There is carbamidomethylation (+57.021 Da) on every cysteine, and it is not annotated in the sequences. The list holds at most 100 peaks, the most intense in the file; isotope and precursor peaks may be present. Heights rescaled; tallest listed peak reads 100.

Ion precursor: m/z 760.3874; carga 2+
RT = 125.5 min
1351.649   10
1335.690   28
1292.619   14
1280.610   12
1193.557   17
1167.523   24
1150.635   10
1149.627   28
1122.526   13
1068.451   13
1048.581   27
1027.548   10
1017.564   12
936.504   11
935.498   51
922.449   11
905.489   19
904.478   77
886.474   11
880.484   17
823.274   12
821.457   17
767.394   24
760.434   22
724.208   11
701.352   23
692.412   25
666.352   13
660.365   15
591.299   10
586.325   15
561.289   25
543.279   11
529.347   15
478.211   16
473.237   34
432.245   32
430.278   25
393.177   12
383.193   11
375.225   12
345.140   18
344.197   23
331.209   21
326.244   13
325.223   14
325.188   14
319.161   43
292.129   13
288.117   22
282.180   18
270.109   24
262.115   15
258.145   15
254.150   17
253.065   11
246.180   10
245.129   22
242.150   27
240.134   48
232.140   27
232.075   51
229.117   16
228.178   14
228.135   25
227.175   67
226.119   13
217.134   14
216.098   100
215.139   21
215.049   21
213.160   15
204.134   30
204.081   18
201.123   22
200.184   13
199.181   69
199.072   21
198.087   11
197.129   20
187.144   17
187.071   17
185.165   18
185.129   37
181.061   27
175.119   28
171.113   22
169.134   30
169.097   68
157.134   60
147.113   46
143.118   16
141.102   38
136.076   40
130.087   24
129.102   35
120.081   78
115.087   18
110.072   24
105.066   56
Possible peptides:
* SQEGTLPFVELN[+0.9840]GK - 0.99
Molecular formula: C67H106N16O24 | Calculated monoisotopic mass: 1518.7566 Da | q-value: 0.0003 | Organism: Caenorhabditis elegans | Residues the ladder does not order: S1-Q2, G4-T5, P7-V9
Fragment annotation:
- immonium F, 120.081
- y1-H2O, 129.102
- y1-NH3, 130.087
- y1, 147.113
- b2-H2O, 198.087
- b2-NH3, 199.072
- y2, 204.134
- b2, 216.098
- EGT-H2O internal, 270.109
- EGT internal, 288.117
- y3, 319.161
- PFV internal, 344.197
- b3, 345.140
- y4, 432.245
- PFVE internal, 473.237
- y5-H2O, 543.279
- y5, 561.289
- PFVEL internal, 586.325
- PFVELN[+0.9840] internal, 701.352
- y8-H2O, 886.474
- y8, 904.478
- y8 isotope, 905.489
- y9, 1017.564

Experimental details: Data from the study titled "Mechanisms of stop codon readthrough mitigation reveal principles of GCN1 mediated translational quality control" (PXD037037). Species in the dataset: Caenorhabditis elegans and Homo sapiens. Proteolysis: trypsin. Acquisition details: instrument Q Exactive HF, fragmentation HCD.